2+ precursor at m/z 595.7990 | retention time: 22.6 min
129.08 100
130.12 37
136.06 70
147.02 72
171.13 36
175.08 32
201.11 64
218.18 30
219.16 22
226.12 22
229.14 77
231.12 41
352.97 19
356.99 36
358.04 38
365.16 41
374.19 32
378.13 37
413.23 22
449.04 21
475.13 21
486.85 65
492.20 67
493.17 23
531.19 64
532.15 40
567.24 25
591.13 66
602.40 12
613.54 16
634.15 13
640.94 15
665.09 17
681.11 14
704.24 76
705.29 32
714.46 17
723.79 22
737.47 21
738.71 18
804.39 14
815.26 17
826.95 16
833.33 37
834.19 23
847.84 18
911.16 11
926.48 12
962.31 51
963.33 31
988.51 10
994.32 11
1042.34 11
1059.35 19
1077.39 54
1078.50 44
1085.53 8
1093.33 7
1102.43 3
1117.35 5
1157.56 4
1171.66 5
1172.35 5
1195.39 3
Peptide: IDEELVNSSGK
Chance of being right: 99%
PTMs: none
Molecular formula: C49H83N13O21
Mass error: +0.7 ppm
Matched intensity: 55%
Cleavages seen: 8 of 10
Peak identities: 129.08 is y1-H2O | 147.02 is y1 | 201.11 is a2 | 229.14 is b2 | 352.97 is y7^2 | 358.04 is b3 | 378.13 is y4 | 475.13 is y5-NH3 | 486.85 is b4 | 492.20 is y5 | 493.17 is y5 13C | 591.13 is y6 | 681.11 is b6-H2O | 704.24 is y7 | 705.29 is y7 13C | 815.26 is y8-H2O | 833.33 is y8 | 834.19 is y8 13C | 962.31 is y9 | 963.33 is y9 13C | 1059.35 is y10-H2O | 1077.39 is y10 | 1078.50 is y10 13C

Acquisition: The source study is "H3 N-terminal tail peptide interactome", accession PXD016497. Sample source (organism): Xenopus laevis. Recorded for this sample: material: egg extract; extract: biotinylated H3.3 N-terminal tail peptide pull-down, streptavidin beads. The proteins underwent trypsin digestion. The instrument in this experiment was Orbitrap Fusion; ions were fragmented by HCD. Fragment masses are of low resolution, good to about 0.5 m/z.